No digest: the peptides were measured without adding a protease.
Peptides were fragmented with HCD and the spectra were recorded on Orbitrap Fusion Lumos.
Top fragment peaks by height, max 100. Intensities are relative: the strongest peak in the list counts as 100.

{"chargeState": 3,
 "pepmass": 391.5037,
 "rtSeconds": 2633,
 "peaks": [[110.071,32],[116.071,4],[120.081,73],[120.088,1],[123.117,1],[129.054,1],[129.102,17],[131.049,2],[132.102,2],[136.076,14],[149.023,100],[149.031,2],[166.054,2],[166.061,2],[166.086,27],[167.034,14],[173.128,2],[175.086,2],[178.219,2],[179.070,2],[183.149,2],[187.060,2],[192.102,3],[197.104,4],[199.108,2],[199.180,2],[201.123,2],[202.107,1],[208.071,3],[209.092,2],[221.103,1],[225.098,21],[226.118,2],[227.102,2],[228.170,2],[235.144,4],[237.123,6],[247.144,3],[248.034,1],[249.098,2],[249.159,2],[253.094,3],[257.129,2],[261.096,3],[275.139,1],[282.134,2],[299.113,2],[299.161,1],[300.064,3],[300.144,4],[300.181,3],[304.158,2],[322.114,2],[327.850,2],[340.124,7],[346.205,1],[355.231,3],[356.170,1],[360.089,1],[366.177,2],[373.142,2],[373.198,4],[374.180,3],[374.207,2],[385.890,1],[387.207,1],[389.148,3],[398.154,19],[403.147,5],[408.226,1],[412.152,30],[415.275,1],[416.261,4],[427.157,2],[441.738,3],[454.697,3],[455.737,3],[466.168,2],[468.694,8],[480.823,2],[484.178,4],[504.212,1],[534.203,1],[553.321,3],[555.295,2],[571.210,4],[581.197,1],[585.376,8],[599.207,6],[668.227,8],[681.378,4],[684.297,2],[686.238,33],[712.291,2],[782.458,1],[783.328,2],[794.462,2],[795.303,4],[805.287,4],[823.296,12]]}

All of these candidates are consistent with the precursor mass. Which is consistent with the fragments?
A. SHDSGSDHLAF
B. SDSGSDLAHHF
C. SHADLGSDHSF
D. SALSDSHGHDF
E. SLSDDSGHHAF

Choice A, SHDSGSDHLAF. In terms of matched b and y ions, the counts are 12 for A, 2 for B, 4 for C, 2 for D and 6 for E.

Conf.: firm
Peak labels: Imm-H = 110.071, Imm-F = 120.081, y1 = 166.086, a2 = 197.104, b2 = 225.098, y2 = 237.123, HD internal = 253.094, b3-18 = 322.114, b3 = 340.124, DHL internal = 366.177, b8-18^2 = 403.147, b8^2 = 412.152, b4 = 427.157, b5-18 = 466.168, b9^2 = 468.694, b5 = 484.178, b10^2 = 504.212, b6 = 571.210, b7-18 = 668.227, b7 = 686.238, a8 = 795.303, b8-18 = 805.287, b8 = 823.296